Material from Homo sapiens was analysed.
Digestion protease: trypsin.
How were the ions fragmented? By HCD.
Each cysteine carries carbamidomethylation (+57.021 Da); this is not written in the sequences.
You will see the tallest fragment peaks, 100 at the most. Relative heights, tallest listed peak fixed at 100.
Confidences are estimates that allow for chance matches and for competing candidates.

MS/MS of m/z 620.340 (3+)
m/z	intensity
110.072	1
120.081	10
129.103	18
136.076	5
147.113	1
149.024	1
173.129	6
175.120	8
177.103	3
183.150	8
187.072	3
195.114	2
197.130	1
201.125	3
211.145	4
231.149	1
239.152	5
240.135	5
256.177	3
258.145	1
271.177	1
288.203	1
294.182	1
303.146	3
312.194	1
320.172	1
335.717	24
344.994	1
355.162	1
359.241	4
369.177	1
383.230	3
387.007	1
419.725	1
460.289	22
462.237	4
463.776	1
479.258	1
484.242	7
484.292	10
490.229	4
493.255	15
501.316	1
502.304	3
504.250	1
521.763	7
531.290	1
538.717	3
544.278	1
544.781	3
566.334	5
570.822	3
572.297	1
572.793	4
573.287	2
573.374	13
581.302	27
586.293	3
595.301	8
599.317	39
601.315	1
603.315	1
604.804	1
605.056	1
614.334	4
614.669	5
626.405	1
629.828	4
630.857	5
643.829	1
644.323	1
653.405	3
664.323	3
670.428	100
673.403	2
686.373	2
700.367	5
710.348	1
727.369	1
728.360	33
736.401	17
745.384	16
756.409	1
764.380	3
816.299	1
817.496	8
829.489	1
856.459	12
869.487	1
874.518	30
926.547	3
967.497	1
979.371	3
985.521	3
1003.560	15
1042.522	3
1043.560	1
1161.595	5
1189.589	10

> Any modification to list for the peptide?
Yes. Reportable: deamidation on N5.

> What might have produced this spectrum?
1. VRLDN[Deamidated]EKEGFPITAIR (prob. 0.99)

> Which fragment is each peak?
670.428 -> y6, 599.317 -> b5, 728.360 -> b6, 874.518 -> y8, 581.302 -> b5-H2O, 335.717 -> y6^2+, 460.289 -> y4, 1003.560 -> y9, 493.255 -> b8^2+, 573.374 -> y5, 856.459 -> b7, 120.081 -> immonium F, 484.292 -> b4, 1189.589 -> b10, 175.120 -> y1, 183.150 -> internal PI-CO, 817.496 -> y7, 595.301 -> b10^2+, 521.763 -> b9^2+, 239.152 -> b2-NH3, 614.669 -> p-NH3^3+, 630.857 -> y11^2+, 700.367 -> b12^2+, 566.334 -> y10^2+, 240.135 -> internal EK-H2O, 1161.595 -> a10, 359.241 -> y3, 462.237 -> internal KEGF, 211.145 -> internal PI, 614.334 -> p-H2O^3+, 586.293 -> b10-H2O^2+, 1042.522 -> b9, 187.072 -> internal EG, 256.177 -> b2, 653.405 -> y6-NH3, 383.230 -> internal PITA, 294.182 -> internal PIT-H2O, 643.829 -> b11^2+, 288.203 -> y2, 419.725 -> b7-H2O^2+, 258.145 -> internal EK, 710.348 -> b6-H2O, 312.194 -> internal PIT, 271.177 -> y2-NH3, 967.497 -> b8-H2O